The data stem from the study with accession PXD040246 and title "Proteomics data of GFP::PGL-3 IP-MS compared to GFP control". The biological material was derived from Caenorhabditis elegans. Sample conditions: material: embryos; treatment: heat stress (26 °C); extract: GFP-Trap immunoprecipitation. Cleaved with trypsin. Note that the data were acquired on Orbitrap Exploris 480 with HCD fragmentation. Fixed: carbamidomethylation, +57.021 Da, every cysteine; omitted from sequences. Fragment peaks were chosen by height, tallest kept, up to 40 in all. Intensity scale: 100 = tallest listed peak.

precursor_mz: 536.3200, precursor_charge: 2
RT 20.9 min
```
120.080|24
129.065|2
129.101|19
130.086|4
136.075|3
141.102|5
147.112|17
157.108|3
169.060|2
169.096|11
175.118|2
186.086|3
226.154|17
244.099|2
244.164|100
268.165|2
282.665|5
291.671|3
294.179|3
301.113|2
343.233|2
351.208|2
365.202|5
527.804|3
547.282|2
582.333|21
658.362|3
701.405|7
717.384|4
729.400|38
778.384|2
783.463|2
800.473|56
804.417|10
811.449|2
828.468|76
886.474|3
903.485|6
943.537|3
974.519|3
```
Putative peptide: RPVTQFVPK
Probability: 98%
Modified residues: none | Chemical formula: C50H82N14O12 | Calculated mass: 1070.6237 Da | Intensity explained: 84% | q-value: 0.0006 | Species: Caenorhabditis elegans | Residues the ladder does not order: R1-Q5
Ion assignments: 147.11 (y_1) | 244.16 (y_2) | 343.23 (y_3) | 582.33 (b_5) | 291.67 (b_5^2) | 729.40 (b_6) | 365.20 (b_6^2) | 828.47 (b_7) | 129.10 (y_1-H2O) | 130.09 (y_1-NH3) | 226.15 (y_2-H2O) | 282.67 (b_5-H2O^2) | 811.45 (b_7-NH3) | 701.41 (a_6) | 800.47 (a_7) | 527.80 (prec-NH3^2) | 120.08 (immonium F)